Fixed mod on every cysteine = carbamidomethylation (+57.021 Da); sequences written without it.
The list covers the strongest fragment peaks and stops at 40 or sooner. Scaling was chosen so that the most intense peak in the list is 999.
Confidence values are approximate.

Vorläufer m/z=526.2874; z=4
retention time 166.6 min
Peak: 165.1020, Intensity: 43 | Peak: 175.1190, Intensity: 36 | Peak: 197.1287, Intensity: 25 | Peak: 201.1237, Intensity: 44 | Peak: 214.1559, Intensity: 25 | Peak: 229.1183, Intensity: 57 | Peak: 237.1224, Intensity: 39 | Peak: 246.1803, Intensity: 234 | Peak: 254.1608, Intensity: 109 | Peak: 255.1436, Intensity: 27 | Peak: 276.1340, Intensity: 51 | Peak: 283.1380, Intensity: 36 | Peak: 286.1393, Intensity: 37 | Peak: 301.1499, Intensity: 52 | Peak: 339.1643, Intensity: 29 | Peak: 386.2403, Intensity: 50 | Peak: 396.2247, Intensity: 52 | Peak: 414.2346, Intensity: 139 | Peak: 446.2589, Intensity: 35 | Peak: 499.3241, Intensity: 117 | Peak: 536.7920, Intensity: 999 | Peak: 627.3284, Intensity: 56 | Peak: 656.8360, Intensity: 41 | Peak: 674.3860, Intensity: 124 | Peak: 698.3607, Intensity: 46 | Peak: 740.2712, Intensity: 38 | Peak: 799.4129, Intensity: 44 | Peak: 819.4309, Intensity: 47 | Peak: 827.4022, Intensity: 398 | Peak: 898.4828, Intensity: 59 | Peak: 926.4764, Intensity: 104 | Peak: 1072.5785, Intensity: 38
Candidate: KGDLLFQIDPRPFEAEVK [good, 90%]
Modifications: none; Calculated mass: 2101.1208 Da; Mass error: -0.1 ppm; Intensity explained: 68%; From protein: Resistance-Nodulation-Cell Division (RND) multidrug efflux membrane fusion protein MexE (mexE, Q9I0Y9); Organism: Pseudomonas aeruginosa; Precursor neutral mass: 2101.120 Da; Residues the ladder does not order: K1-D3, L5-F6, Q7-D9, P10-R11, P12-E14, A15-E16, V17-K18
Ions assigned: y2 +VK (246.1803); y4 +AE (446.2589); y7 +PFE (819.4309); y9 +PR (1072.5785); y9^2 (536.7920); b3 +KGD (301.1499); b4 +L (414.2346); b6 +LF (674.3860); b3-H2O (283.1380); b4-H2O (396.2247); a4 (386.2403); DL-CO internal (201.1237); DL internal (229.1183); PR internal (254.1608); FQ internal (276.1340); GDL internal (286.1393); PRPFE internal (627.3284); PRPFEA internal (698.3607)

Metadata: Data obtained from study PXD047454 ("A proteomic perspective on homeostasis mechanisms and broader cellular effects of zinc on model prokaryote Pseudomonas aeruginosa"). The biological material was derived from Pseudomonas aeruginosa PAO1. Conditions of this sample: material: cells; medium: M9 minimal medium; time: 16 h (mid-log phase). The protease used was trypsin. These spectra were measured on Q Exactive.